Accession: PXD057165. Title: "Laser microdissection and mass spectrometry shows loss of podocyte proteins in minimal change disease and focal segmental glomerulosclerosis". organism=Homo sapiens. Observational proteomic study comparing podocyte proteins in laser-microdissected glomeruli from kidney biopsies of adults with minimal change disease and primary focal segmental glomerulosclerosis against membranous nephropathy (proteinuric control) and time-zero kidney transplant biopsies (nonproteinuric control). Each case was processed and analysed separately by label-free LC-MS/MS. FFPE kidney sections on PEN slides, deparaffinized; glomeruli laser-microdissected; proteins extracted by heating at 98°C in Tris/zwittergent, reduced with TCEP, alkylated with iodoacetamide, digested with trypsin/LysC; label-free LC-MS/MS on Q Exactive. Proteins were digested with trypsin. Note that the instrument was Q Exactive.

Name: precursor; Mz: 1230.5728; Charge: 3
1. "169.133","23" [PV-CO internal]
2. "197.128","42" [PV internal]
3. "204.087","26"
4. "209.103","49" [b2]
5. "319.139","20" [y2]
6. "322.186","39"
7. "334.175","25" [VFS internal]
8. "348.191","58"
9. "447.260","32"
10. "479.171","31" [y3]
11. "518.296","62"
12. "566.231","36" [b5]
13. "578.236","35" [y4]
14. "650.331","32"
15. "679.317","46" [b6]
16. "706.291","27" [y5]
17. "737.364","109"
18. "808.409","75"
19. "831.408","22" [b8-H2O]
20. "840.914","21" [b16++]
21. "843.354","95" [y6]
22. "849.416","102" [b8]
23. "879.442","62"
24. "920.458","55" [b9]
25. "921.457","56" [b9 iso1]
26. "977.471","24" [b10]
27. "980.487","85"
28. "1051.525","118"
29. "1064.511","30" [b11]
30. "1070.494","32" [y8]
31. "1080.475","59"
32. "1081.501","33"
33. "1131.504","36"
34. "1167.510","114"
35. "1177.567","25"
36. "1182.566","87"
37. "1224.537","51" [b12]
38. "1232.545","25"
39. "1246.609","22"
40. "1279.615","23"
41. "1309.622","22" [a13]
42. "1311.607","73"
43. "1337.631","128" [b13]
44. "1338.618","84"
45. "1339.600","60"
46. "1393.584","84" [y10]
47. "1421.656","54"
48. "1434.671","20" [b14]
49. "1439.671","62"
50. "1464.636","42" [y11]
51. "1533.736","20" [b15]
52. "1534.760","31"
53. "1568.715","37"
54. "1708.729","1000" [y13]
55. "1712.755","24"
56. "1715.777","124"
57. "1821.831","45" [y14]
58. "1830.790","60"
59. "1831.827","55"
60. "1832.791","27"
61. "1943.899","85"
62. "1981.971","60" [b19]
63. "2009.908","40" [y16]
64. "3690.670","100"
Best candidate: AHNQDLGLAGSC(cam)LPVFSTLPFAYC(cam)NIHQVC(cam)HY
Assignment confidence: very strong, 99%
PTMs: carbamidomethylation on C12, carbamidomethylation on C24 and carbamidomethylation on C30; Molecular formula: C164H241N45O47S3; Monoisotopic mass: 3688.7014 Da; Intensity explained: 53%; Cleavages seen: 22 of 31; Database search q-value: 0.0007; Source protein: Collagen alpha-4(IV) chain (COL4A4, P53420); Location: 1502-1533; Measured neutral mass: 3688.697 Da; Residues whose order the peaks leave open: A1-H2, N3-D5, G7-L8, S17-T18, P20-F21, Y23-C24, N25-I26, H31-Y32